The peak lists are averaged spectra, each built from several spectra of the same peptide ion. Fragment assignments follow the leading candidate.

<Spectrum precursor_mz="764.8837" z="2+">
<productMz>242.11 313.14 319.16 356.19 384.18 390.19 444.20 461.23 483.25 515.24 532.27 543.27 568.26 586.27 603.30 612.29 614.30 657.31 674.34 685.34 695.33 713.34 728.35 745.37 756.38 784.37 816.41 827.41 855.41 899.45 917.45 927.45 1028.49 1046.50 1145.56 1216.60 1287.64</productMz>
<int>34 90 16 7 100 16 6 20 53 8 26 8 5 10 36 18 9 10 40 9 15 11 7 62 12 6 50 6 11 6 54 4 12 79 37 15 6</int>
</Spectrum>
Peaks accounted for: 319.16: y3, 390.19: y4, 461.23: y5, 532.27: y6, 603.30: y7, 674.34: y8, 745.37: y9, 816.41: y10, 917.45: y11, 1046.50: y12, 1145.56: y13, 1216.60: y14, 1287.64: y15, 242.11: b3, 313.14: b4, 384.18: b5, 483.25: b6, 612.29: b7, 713.34: b8, 784.37: b9, 855.41: b10, 444.20: y5-NH3, 515.24: y6-NH3, 586.27: y7-NH3, 657.31: y8-NH3, 728.35: y9-NH3, 899.45: y11-H2O, 1028.49: y12-H2O, 695.33: b8-H2O, 356.19: a5, 685.34: a8, 756.38: a9, 827.41: a10
Proposed peptide: (+42.01)-AGAAAVETAAAAAAAN(+0.98)GK
Assignment confidence: 99%
Modified residues: acetylation on the N-terminus and deamidation on N16
Chemical formula: C63H105N19O25
Explained intensity: 97%
Bonds covered: 13 of 17
Order not fixed by the main ion series: A1-A3, N16-K18

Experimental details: Taxonomy: Zea mays. Method used for fragmentation: CID.